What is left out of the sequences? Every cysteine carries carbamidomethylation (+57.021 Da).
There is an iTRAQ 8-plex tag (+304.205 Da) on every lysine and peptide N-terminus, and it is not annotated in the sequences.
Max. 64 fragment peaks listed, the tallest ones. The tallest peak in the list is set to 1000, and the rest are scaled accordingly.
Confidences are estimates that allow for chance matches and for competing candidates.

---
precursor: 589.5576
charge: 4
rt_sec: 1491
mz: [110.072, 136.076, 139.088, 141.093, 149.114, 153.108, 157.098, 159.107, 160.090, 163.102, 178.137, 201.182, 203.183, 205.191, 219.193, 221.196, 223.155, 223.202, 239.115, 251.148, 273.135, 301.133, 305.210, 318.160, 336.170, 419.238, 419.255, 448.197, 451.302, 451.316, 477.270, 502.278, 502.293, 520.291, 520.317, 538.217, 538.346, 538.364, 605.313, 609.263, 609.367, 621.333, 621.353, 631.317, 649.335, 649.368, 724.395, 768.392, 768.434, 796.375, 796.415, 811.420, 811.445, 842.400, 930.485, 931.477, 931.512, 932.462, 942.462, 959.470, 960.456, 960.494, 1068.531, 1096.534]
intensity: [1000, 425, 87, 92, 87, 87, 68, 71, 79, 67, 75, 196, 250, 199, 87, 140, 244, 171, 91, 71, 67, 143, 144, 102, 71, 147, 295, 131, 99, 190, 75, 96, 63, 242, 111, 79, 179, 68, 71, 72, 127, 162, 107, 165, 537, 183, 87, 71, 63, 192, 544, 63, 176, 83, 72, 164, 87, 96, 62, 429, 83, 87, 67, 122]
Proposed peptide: NTEFYHIPTHSDASK
Probability correct: 99%
Modified residues: only the fixed ones | Monoisotopic mass: 2354.2116 Da | Error: -4.4 ppm | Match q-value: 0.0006 | Taxon: Felis catus | Neutral mass: 2354.201 Da
Ion assignments:
110.072	immonium H
136.076	immonium Y
223.155	internal HI-CO
239.115	internal TH
251.148	internal HI
305.210	intact tag
419.255	b1
448.197	internal FYH
451.316	y1
502.293	b2-H2O
538.346	y2
605.313	b7^2
609.263	internal PTHSDA
621.353	a3
649.335	b3
796.415	b4
811.445	y5
930.485	y6-H2O
931.477	y6-NH3
942.462	b5-NH3
959.470	b5
1096.534	b6

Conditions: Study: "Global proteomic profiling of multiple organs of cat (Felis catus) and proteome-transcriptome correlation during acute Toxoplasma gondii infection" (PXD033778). The sample under study is from Felis catus. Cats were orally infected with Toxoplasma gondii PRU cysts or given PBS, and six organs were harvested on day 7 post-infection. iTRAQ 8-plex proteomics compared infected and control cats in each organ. Sample details: time: 7 days post-infection. Proteins were subjected to digestion with trypsin. Run on TripleTOF 5600.